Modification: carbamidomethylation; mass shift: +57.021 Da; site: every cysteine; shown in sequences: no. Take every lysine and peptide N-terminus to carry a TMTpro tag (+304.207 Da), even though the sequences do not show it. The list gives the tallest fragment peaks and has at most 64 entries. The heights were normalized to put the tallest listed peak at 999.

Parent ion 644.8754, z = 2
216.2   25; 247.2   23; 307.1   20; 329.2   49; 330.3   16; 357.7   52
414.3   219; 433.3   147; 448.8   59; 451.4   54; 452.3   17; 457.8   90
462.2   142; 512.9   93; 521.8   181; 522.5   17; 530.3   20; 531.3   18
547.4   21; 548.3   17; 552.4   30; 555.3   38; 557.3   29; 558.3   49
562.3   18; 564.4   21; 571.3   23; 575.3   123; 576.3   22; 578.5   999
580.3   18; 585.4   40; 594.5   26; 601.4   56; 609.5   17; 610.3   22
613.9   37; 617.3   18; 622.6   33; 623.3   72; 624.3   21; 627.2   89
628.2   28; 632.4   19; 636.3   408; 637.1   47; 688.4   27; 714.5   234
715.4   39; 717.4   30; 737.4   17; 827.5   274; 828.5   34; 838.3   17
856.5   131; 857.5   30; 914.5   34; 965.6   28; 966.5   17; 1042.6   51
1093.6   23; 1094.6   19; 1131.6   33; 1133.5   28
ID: QPAIISQLD (prob. 0.99)
Molecular formula: C51[13C]7H98N12[15N]2O18
Calculated mass: 1287.7359 Da
Backbone bonds with an ion: 7 of 8
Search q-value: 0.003
Species: Homo sapiens
Neutral mass: 1287.736 Da
Stretches of unproven order: L8-D9
Ions assigned: y2 = 247.2, b1 = 433.3, y4 = 462.2, b2 = 530.3, y5-H2O = 557.3, y5-NH3 = 558.3, y5 = 575.3, y5 M+1 = 576.3, b3 = 601.4, parent-H2O++ = 636.3, y6 = 688.4, b4 = 714.5, b4 M+1 = 715.4, b5 = 827.5, b5 M+1 = 828.5, y8 = 856.5, y8 M+1 = 857.5, b6 = 914.5, b7 = 1042.6

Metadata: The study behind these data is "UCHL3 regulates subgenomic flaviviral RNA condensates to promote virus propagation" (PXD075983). Biological source: Homo sapiens. Sample conditions: strain: HEK293; material: streptavidin pulldown of cell lysate; extract: biotinylated proteins (BASU proximity labelling, streptavidin enrichment); mixed conditions: ZIKV sfRNA-BoxB or control RNA motif, Zika virus or mock infection. The digestion used trypsin. The fragmentation method was CID, and the measurements were made on Q Exactive HF. Fragment tolerance: 0.5 m/z.